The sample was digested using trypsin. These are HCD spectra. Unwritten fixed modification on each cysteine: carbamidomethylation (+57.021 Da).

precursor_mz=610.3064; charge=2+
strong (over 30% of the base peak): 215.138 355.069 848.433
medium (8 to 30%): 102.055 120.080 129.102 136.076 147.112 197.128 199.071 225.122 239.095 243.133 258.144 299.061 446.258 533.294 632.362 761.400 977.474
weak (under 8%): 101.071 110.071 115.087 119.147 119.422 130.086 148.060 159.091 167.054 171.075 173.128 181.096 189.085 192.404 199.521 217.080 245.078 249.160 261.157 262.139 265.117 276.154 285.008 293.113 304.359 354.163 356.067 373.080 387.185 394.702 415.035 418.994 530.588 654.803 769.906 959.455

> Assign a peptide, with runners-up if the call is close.
* ELESQ[Deamidated]VSGLEK | confident, 99%

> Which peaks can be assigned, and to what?
102.055 a1, 129.102 y1-H2O, 130.086 y1-NH3, 147.112 y1, 189.085 internal ES-CO, 199.071 internal ES-H2O, 215.138 a2, 217.080 internal ES, 225.122 b2-H2O, 243.133 b2, 258.144 y2-H2O, 276.154 y2, 354.163 b3-H2O, 387.185 internal SGLE, 446.258 y4, 533.294 y5, 632.362 y6, 761.400 y7, 848.433 y8, 959.455 y9-H2O, 977.474 y9

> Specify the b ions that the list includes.
b2.